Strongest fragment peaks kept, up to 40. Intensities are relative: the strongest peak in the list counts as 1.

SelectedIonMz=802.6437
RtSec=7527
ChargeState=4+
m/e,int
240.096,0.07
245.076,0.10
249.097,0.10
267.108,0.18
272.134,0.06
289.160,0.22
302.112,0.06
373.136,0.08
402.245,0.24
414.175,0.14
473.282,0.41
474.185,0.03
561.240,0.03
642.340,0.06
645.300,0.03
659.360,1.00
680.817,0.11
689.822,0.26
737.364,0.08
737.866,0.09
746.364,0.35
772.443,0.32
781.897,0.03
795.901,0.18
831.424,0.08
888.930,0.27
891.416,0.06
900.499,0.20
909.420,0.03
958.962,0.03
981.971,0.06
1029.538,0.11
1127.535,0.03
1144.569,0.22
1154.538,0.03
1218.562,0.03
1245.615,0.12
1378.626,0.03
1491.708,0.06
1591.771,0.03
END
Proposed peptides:
* EHFFGKYPETAALVADWTDEQIWALNR - secure, 99%
Modifications: none; Calculated monoisotopic mass: 3206.5461 Da; Explained intensity: 97%; Bonds covered: 19 of 26; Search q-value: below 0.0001; Protein: Pyruvate dehydrogenase E1 component (aceE, P0AFG9); Protein positions: 336-362; Protein's organism: Escherichia coli; Measured neutral mass: 3206.546 Da; Order taken from the database: E1-H2, G5-K6, P8-A12, N26-R27
Marked peaks: 245.076 -> internal DE; 249.097 -> b2-H2O; 267.108 -> b2; 272.134 -> y2-NH3; 289.160 -> y2; 302.112 -> internal DW; 373.136 -> internal DEQ; 402.245 -> y3; 414.175 -> b3; 473.282 -> y4; 474.185 -> internal TDEQ; 561.240 -> b4; 642.340 -> y5-NH3; 645.300 -> b11-H2O²⁺; 659.360 -> y5; 680.817 -> b12-H2O²⁺; 689.822 -> b12²⁺; 737.364 -> b13-H2O²⁺; 737.866 -> b13-H2O²⁺+i; 746.364 -> b6; 772.443 -> y6; 795.901 -> b14²⁺; 831.424 -> b15²⁺; 888.930 -> b16²⁺; 891.416 -> b7-H2O; 900.499 -> y7; 909.420 -> b7; 981.971 -> b17²⁺; 1029.538 -> y8; 1127.535 -> y9-NH3; 1144.569 -> y9; 1154.538 -> b20²⁺; 1218.562 -> b21²⁺; 1245.615 -> y10; 1378.626 -> b12; 1491.708 -> b13

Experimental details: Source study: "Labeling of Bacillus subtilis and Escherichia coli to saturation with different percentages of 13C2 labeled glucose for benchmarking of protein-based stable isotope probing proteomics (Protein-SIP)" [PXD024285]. The study covers Escherichia coli and Bacillus subtilis subsp. subtilis 6051-HGW. The proteins were cleaved with trypsin. Instrument and fragmentation method: Q Exactive Plus, HCD.